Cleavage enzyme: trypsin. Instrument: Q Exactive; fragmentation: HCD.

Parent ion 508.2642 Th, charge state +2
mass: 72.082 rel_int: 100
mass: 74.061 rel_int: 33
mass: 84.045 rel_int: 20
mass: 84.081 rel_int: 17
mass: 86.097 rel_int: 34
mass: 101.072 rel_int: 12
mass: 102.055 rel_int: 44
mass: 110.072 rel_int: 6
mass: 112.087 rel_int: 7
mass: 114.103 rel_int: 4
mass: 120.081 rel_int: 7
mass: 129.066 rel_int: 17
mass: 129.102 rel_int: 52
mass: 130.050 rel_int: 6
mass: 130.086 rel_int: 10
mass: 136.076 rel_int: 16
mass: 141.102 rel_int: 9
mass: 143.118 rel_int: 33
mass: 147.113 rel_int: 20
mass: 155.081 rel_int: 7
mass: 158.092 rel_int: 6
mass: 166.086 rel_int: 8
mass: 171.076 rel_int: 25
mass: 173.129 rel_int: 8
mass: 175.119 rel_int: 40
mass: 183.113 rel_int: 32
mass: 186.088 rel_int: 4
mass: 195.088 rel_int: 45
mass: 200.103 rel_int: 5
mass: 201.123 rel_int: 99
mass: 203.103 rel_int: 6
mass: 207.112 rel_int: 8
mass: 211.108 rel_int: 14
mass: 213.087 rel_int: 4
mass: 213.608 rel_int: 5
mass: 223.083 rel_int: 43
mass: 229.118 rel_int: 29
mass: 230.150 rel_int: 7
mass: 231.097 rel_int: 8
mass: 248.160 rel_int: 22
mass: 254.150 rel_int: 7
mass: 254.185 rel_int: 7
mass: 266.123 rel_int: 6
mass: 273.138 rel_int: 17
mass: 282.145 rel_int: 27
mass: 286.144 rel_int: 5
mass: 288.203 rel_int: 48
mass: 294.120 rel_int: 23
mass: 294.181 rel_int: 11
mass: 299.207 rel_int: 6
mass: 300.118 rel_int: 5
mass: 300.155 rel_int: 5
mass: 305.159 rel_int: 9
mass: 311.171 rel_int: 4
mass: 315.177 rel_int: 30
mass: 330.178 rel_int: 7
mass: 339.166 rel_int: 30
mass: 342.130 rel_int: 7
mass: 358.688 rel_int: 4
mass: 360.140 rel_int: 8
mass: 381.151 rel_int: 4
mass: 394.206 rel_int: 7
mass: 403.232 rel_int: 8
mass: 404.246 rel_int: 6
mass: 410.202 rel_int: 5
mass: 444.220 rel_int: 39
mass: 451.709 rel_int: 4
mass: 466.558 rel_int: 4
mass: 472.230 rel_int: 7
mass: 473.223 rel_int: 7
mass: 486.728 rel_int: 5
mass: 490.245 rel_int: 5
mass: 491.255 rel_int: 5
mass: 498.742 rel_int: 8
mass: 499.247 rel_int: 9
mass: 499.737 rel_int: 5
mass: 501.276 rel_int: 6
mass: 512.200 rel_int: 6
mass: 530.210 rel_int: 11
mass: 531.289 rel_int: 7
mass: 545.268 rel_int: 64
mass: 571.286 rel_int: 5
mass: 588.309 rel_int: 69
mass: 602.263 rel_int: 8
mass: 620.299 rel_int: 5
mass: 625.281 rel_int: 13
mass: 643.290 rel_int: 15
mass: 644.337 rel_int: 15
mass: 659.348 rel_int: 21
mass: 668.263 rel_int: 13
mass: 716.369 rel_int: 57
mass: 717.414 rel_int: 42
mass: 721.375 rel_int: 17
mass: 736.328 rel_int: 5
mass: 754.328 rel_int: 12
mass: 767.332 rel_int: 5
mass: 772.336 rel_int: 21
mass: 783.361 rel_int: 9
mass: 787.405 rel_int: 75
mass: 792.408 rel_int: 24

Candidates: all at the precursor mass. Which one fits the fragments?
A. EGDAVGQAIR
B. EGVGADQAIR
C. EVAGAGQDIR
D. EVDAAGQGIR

EVAGAGQDIR, listed as C.

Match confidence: near certain
Explained peaks: 175.119 (y1); 288.203 (y2); 403.232 (y3); 531.289 (y4); 588.309 (y5); 659.348 (y6); 330.178 (y6(2+)); 716.369 (y7); 358.688 (y7(2+)); 787.405 (y8); 394.206 (y8(2+)); 229.118 (b2); 300.155 (b3); 158.092 (y1-NH3); 571.286 (y5-NH3); 286.144 (y5-NH3(2+)); 211.108 (b2-H2O); 282.145 (b3-H2O); 339.166 (b4-H2O); 410.202 (b5-H2O); 102.055 (a1); 201.123 (a2); 129.066 (int(AG)); 186.088 (int(GQ)); 200.103 (int(AGA)); 72.082 (imm(V)); 84.045 (imm(E-H2O)); 86.097 (imm(L/I)); 101.072 (imm(Q)); 112.087 (imm(R-NH3))